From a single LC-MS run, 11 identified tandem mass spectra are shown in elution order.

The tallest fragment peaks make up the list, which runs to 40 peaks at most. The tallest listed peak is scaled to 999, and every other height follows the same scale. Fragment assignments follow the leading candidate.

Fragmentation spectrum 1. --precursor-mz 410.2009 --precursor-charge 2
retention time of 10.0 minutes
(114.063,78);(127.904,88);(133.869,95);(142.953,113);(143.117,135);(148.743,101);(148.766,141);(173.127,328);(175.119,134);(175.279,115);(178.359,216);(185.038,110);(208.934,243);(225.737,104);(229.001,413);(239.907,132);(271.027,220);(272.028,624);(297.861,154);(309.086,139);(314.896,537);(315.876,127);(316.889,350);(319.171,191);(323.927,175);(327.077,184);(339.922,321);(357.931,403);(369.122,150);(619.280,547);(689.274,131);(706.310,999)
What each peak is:
175.119: y1 +R
319.171: y3 +SG
619.280: y6 +GQD
706.310: y7 +S
689.274: y7-NH3
173.127: a2
Sequence: ISGQDSGR, 98%
Monoisotopic mass: 818.3882 Da
Protein's organism: Vibrio cholerae

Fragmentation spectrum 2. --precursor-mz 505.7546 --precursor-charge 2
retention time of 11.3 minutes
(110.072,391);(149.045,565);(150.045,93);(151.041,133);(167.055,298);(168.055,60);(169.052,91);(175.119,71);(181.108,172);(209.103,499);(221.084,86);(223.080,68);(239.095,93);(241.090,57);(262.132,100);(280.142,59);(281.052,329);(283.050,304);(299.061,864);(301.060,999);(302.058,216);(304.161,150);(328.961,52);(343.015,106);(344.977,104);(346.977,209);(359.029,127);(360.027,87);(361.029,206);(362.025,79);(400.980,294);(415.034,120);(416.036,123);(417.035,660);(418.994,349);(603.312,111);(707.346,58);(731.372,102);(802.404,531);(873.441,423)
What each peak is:
175.119: y1 +R
304.161: y2 +E
603.312: y5 +GLE
731.372: y6 +Q
802.404: y7 +A
873.441: y8 +A
209.103: b2 +HA
280.142: b3 +A
707.346: b7
262.132: b3-H2O
181.108: a2
110.072: imm H
Sequence: HAAQGLEER, 99%
Monoisotopic mass: 1009.4941 Da
Protein's organism: Vibrio cholerae

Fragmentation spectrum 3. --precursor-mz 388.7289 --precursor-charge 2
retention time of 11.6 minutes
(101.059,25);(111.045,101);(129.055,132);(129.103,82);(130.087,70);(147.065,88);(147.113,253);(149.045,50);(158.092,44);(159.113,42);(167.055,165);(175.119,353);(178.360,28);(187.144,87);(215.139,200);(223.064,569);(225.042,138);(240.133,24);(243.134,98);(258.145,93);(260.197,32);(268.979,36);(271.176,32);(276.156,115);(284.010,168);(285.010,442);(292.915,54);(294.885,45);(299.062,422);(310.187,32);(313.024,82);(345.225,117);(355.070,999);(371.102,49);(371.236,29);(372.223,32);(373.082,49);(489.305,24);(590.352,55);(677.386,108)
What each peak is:
147.113: y1 +K
260.197: y2 +I
489.305: y4 +TQ
590.352: y5 +T
677.386: y6 +S
129.103: y1-H2O
130.087: y1-NH3
159.113: a2
Sequence: VSTTQIK, 90%
Monoisotopic mass: 775.4440 Da
Protein's organism: Vibrio cholerae

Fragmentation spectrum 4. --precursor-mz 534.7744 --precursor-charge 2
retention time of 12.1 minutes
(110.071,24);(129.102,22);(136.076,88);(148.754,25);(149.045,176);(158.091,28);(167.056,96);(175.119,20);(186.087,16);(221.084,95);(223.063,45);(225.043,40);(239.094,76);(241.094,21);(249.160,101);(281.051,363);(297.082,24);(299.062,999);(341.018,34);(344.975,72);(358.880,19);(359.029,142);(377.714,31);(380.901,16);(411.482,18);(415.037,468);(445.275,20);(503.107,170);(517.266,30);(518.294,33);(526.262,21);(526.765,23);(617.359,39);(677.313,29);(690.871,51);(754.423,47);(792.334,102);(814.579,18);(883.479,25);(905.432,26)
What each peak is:
175.119: y1 +R
518.294: y4 +ETI
617.359: y5 +V
754.423: y6 +H
377.714: y6²⁺
186.087: b2 +NA
158.091: a2
526.262: parent-NH3²⁺
110.071: imm H
526.765: parent-NH3²⁺+i
Sequence: NAEHVETIR, 90%
Monoisotopic mass: 1067.5360 Da
Protein's organism: Vibrio cholerae

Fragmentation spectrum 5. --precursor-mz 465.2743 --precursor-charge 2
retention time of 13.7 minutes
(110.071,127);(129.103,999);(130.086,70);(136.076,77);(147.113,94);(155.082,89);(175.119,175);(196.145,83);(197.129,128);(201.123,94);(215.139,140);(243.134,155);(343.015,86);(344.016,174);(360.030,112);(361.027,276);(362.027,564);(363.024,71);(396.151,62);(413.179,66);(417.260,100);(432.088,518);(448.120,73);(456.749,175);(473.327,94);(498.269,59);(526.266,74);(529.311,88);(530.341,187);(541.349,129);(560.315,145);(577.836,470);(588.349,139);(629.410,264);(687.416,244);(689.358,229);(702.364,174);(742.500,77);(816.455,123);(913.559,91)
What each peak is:
175.119: y1 +R
473.327: y4 +GKL
588.349: y5 +D
687.416: y6 +V
816.455: y7 +E
243.134: b2 +IE
215.139: a2
Sequence: IEVDGKLR, 99%
Monoisotopic mass: 928.5342 Da
Protein's organism: Vibrio cholerae

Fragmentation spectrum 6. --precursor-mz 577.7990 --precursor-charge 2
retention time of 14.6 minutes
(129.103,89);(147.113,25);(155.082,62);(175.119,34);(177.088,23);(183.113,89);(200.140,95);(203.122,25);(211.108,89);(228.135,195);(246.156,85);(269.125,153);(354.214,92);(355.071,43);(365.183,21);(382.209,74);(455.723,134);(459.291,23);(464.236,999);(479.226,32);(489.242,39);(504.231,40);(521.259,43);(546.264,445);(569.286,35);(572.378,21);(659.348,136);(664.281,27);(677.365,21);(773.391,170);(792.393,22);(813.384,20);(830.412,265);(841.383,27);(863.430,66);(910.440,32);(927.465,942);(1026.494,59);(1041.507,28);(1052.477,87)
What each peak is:
175.119: y1 +R
246.156: y2 +A
489.242: y4 +NE
546.264: y5 +G
659.348: y6 +I
773.391: y7 +N
830.412: y8 +G
927.465: y9 +P
464.236: y9²⁺
1041.507: y10 +N
521.259: y10²⁺
228.135: b2 +IN
382.209: b4 +PG
813.384: y8-NH3
910.440: y9-NH3
455.723: y9-NH3²⁺
211.108: b2-NH3
365.183: b4-NH3
479.226: b5-NH3
200.140: a2
354.214: a4
569.286: parent-NH3²⁺
155.082: PG internal
269.125: NPG internal
Sequence: INPGNIGNEAR, 99%
Monoisotopic mass: 1153.5840 Da
Protein's organism: Vibrio cholerae

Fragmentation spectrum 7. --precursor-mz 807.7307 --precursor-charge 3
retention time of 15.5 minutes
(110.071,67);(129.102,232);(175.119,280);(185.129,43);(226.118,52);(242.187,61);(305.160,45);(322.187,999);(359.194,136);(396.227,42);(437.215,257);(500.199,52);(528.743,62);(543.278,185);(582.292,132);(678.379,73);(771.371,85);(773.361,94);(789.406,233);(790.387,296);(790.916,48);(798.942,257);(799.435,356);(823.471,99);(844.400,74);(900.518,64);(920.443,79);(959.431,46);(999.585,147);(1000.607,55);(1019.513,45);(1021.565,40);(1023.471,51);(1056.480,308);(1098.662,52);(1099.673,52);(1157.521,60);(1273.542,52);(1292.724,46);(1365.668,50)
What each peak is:
359.194: y3 +PDK
543.278: y5 +PS
773.361: y7 +TE
844.400: y8 +A
959.431: y9 +D
1056.480: y10 +P
528.743: y10²⁺
1157.521: y11 +T
242.187: b2 +LK
823.471: b9
1021.565: b11 +PT
789.406: b16²⁺
129.102: y1-H2O
1023.471: b21-NH3²⁺
226.118: PGA internal
396.227: PGAVA internal
Sequence: LKPGAVAGEPTQDTPDATEPSPDK, 90%
Monoisotopic mass: 2420.1707 Da
Protein's organism: Vibrio cholerae

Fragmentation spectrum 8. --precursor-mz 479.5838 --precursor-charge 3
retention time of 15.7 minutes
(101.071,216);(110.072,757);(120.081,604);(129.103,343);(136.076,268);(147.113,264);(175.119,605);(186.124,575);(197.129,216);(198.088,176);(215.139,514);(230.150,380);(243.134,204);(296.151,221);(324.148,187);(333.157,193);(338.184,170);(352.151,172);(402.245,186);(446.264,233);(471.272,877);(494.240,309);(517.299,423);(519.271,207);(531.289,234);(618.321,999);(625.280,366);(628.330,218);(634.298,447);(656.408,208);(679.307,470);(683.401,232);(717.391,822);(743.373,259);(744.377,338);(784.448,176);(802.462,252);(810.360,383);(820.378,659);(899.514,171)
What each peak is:
147.113: y1 +K
446.264: y4 +GLE
517.299: y5 +A
338.184: b3 +ISH
679.307: b6 +PDE
129.103: y1-H2O
628.330: y6-NH3
101.071: imm Q
110.072: imm H
Sequence: ISHPDELQAGLEK, 90%
Monoisotopic mass: 1435.7307 Da
Protein's organism: Vibrio cholerae
Apparently also in the isolation window: EIVSELNR, 2+, precursor 480.26. Ions: y1 175.119, b2 243.134, y3 402.245, y4 531.289, y5 618.321, y6 717.391

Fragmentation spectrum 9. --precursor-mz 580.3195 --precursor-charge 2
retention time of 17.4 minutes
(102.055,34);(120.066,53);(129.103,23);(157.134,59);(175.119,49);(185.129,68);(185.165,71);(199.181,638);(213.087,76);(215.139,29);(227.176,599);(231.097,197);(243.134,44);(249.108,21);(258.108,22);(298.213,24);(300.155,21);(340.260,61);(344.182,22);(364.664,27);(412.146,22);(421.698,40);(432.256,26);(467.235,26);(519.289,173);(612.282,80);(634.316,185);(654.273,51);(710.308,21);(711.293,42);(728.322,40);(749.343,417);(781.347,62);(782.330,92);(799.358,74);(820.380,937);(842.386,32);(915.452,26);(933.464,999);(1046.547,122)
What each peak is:
175.119: y1 +R
432.256: y4 +SVA
519.289: y5 +S
634.316: y6 +D
749.343: y7 +D
820.380: y8 +A
933.464: y9 +I
467.235: y9²⁺
1046.547: y10 +L
227.176: b2 +IL
340.260: b3 +I
915.452: y9-H2O
199.181: a2
157.134: IA-CO internal
185.129: IA internal
298.213: LIA internal
300.155: IAD internal
Sequence: ILIADDSSVAR, 99%
Monoisotopic mass: 1158.6245 Da
Protein's organism: Vibrio cholerae

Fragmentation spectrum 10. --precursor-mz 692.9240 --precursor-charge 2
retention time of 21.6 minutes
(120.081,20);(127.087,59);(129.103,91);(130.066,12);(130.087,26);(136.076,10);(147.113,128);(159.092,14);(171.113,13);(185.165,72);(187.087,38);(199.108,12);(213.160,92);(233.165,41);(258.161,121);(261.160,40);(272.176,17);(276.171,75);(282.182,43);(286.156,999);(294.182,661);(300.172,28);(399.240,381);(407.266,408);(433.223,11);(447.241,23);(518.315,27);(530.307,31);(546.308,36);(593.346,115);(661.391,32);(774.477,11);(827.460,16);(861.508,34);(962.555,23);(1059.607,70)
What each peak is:
147.113: y1 +K
661.391: y7
774.477: y8 +I
861.508: y9 +S
962.555: y10 +T
1059.607: y11 +P
530.307: y11²⁺
213.160: b2 +LV
129.103: y1-H2O
130.087: y1-NH3
185.165: a2
Sequence: LVLPTSIGTSAVVK, 90%
Monoisotopic mass: 1383.8337 Da
Protein's organism: Vibrio cholerae

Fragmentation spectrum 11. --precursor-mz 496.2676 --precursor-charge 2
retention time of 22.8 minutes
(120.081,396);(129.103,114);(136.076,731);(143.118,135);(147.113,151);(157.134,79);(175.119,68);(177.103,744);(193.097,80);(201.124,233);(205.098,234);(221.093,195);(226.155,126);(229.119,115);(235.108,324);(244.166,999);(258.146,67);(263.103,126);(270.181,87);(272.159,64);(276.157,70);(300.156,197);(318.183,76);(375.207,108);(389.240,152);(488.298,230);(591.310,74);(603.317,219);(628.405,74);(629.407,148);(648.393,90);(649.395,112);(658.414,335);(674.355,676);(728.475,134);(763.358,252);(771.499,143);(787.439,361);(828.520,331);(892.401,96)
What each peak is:
147.113: y1 +K
244.166: y2 +P
375.207: y3 +M
603.317: y5 +DL
674.355: y6 +A
787.439: y7 +I
205.098: b2 +GF
318.183: b3 +I
129.103: y1-H2O
226.155: y2-H2O
177.103: a2
201.124: DL-CO internal
229.119: DL internal
300.156: IAD internal
120.081: imm F
Sequence: GFIADLMPK, 99%
Monoisotopic mass: 990.5208 Da
Protein's organism: Vibrio cholerae

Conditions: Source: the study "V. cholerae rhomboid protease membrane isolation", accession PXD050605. Organism(s): Vibrio cholerae O1 biovar El Tor str. N16961. Sample details: strain: N16961; material: membrane fraction; fraction: gel band 10. The peptides result from digestion with trypsin. MS instrument: Orbitrap Fusion Lumos.